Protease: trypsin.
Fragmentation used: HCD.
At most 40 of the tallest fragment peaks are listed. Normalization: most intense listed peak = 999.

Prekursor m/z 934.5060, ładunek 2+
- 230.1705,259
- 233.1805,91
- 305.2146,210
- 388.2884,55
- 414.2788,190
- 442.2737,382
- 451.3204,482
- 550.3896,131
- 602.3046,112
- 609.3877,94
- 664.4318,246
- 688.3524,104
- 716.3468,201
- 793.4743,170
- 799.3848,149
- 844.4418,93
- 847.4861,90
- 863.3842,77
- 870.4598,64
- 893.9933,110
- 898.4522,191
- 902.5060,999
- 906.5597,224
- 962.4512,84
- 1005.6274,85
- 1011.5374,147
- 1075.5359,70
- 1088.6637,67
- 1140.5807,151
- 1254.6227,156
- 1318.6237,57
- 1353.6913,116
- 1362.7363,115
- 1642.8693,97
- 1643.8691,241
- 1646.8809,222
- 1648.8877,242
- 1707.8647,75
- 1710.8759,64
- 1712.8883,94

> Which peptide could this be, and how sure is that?
[TMTpro]-HC[Carbamidomethyl]NM[Oxidation]VLENVK[TMTpro]
Estimated probability: 99%

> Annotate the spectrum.
whole tag at 305.2146, a1 at 414.2788, b1 at 442.2737, y1 at 451.3204, y2 at 550.3896, b2 at 602.3046, y3 at 664.4318, a3 at 688.3524, b3 at 716.3468, y4 at 793.4743, b4-CH4SO at 799.3848, b4 at 863.3842, b5-CH4SO at 898.4522, parent-CH4SO(2+) at 902.5060, y5 at 906.5597, b5 at 962.4512, y6 at 1005.6274, b6-CH4SO at 1011.5374, b6 at 1075.5359, y7-CH4SO at 1088.6637, b7-CH4SO at 1140.5807, b8-CH4SO at 1254.6227, b8 at 1318.6237, b9-CH4SO at 1353.6913, y9-CH4SO at 1362.7363

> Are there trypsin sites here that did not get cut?
Count: 0.

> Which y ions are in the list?
y1, y2, y3, y4, y5 and y6.